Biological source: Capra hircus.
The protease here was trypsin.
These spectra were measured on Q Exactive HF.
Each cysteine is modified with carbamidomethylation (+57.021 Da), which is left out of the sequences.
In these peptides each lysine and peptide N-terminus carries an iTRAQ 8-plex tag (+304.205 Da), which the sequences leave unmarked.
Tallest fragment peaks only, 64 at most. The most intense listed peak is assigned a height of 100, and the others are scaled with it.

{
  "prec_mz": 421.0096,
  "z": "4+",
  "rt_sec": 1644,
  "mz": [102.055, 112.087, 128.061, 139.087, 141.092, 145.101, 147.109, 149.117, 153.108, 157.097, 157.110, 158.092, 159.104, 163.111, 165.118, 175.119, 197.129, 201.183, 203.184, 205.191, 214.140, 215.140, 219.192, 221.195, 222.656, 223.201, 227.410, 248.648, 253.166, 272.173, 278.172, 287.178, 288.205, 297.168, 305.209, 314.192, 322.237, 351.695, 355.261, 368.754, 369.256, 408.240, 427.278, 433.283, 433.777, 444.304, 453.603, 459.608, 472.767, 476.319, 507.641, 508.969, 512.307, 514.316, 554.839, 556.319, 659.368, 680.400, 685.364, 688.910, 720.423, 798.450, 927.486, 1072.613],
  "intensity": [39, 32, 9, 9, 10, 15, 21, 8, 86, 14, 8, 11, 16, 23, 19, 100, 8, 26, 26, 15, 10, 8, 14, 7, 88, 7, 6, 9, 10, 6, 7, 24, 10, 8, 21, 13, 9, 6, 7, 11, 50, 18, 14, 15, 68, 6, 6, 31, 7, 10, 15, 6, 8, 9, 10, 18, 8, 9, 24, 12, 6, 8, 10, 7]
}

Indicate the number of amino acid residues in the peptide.
8 residues in total.

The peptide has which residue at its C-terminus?
R, arginine.

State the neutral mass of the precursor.
With 1.00728 as the proton mass, (m/z − 1.00728) × 4 = 1680.009 Da.

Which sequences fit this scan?
KELEELRR (prob. 99%)

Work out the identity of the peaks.
mz,ion
102.055,immonium E
112.087,immonium R-17
158.092,y1-17
175.119,y1
214.140,y3-17^2
222.656,y3^2
278.172,y4-18^2
287.178,y4^2
305.209,intact tag
314.192,y2-17
351.695,y5^2
369.256,b1^2
408.240,y6^2
427.278,y3-17
433.777,b2^2
444.304,y3
472.767,y7^2
554.839,b4^2
556.319,y4-17
685.364,y5-17
798.450,y6-17
927.486,y7-17

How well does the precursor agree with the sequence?
m/z calculated: 421.0109. Resulting error: -3.0 ppm.

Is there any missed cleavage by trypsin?
2, namely after K1 and R7.